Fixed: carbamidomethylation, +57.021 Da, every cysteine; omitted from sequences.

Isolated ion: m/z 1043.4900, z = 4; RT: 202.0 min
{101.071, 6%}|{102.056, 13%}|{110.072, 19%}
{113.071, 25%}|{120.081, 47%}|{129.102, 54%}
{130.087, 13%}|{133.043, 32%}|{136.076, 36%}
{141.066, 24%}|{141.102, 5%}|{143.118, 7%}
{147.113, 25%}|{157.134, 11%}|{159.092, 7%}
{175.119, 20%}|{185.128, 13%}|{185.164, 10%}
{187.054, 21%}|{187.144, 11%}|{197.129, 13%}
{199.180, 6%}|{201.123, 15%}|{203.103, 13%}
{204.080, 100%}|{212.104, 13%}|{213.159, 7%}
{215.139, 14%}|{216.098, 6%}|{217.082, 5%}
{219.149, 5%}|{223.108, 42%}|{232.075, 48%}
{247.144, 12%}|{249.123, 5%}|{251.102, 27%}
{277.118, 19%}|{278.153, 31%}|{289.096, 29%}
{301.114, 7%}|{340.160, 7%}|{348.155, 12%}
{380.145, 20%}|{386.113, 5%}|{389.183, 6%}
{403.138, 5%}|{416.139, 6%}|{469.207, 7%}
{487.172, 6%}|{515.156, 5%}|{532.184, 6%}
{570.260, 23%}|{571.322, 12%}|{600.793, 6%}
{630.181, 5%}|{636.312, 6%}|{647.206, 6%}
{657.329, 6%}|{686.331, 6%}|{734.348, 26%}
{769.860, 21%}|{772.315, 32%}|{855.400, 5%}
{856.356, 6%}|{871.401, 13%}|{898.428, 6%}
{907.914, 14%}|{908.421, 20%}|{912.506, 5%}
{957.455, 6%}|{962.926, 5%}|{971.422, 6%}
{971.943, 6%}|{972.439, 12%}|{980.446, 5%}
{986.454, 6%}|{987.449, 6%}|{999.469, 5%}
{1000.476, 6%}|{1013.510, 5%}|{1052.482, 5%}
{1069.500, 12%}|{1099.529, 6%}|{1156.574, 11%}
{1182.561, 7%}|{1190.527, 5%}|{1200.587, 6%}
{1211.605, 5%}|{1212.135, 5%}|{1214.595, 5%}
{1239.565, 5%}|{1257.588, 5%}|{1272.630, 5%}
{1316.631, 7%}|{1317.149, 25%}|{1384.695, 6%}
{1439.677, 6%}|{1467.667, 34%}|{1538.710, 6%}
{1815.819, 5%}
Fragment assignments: 147.113 (y1 +K); 278.153 (y2 +M); 570.260 (y4 +YE); 772.315 (y6 +SD); 999.469 (y8 +KV); 1467.667 (y12); 734.348 (y12^2+); 1538.710 (y13 +A); 769.860 (y13^2+); 907.914 (y15^2+ +FE); 957.455 (y16^2+ +V); 1156.574 (y20^2+); 232.075 (b2 +CA); 289.096 (b3 +G); 403.138 (b4 +N); 532.184 (b5 +E); 647.206 (b6 +D); 980.446 (b18^2+); 1316.631 (b24^2+); 129.102 (y1-H2O); 130.087 (y1-NH3); 389.183 (y3-H2O); 277.118 (y4-NH3^2+); 1239.565 (y10-NH3); 386.113 (b4-NH3); 515.156 (b5-NH3); 630.181 (b6-NH3); 856.356 (b8-NH3); 1069.500 (b10-H2O); 971.422 (b18-H2O^2+); 133.043 (a1); 204.080 (a2); 157.134 (int. LA-CO); 185.128 (int. LA); 185.164 (int. LV-CO); 187.144 (int. IT-CO); 197.129 (int. IT-H2O); 212.104 (int. PN); 213.159 (int. LV); 215.139 (int. IT); 217.082 (int. DT); 219.149 (int. VF-CO); 247.144 (int. VF); 301.114 (int. GNE); 340.160 (int. PNQ); 348.155 (int. FEA); 416.139 (int. GNED); 469.207 (int. PNQE); 101.071 (immonium Q); 102.056 (immonium E); 120.081 (immonium F); 136.076 (immonium Y); 908.421 (y15^2+ 13C); 1000.476 (y8 13C)
Candidate peptides: {"CAGNEDIITLRAEDNADTLALVFEAPNQEKVSDYEMK with an M+1 precursor": 0.65, "CAGNEDIITLRAEDN(deam)ADTLALVFEAPNQEKVSDYEMK": 0.25}
Protein: Proliferating cell nuclear antigen (PCNA, P12004)
Protein positions: 81-117
Neutral mass: 4169.931 Da (M+1 peak)

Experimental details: The sample was sourced from Homo sapiens. Conditions of this sample: material: peripheral blood mononuclear cells; treatment: untreated control; extract: cytoplasmic proteins; method: LC-MS/MS, Q Exactive. Proteins were cut into peptides with trypsin. The experiment used HCD for fragmentation.